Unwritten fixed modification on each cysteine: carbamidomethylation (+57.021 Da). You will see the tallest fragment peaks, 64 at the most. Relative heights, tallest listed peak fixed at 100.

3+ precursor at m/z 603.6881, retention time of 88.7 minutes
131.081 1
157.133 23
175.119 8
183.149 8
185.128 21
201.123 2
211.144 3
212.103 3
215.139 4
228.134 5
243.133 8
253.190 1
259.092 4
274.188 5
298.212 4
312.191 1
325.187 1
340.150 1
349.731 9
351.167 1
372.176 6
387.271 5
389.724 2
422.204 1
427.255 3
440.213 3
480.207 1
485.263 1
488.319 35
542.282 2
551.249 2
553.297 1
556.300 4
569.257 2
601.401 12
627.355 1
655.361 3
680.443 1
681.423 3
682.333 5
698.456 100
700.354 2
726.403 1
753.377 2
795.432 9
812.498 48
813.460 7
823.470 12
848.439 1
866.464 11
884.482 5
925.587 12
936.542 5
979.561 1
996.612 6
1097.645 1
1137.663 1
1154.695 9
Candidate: ALLEEVGTAINPITLVR - confident
PTMs: none
Molecular formula: C81H141N21O25
Theoretical neutral mass: 1808.0407 Da
Bonds covered: 14 of 16
Taxon: Sordaria macrospora
Precursor neutral mass: 1808.042 Da
What each peak is: 175.119 y(1) | 274.188 y(2) | 387.271 y(3) | 488.319 y(4) | 601.401 y(5) | 698.456 y(6) | 349.731 y(6)^2 | 812.498 y(7) | 925.587 y(8) | 996.612 y(9) | 1154.695 y(11) | 185.128 b(2) | 298.212 b(3) | 427.255 b(4) | 556.300 b(5) | 655.361 b(6) | 680.443 y(6)-18 | 681.423 y(6)-17 | 1137.663 y(11)-17 | 795.432 b(8)-18 | 866.464 b(9)-18 | 157.133 a(2) | 183.149 PI-28 internal | 211.144 PI internal | 212.103 NP internal | 215.139 IT internal | 228.134 IN internal | 243.133 LE internal | 259.092 EE internal | 312.191 PIT internal | 325.187 INP internal | 372.176 LEE internal | 485.263 LLEE internal

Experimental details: This sample is of Sordaria macrospora origin. Protein cleavage by trypsin.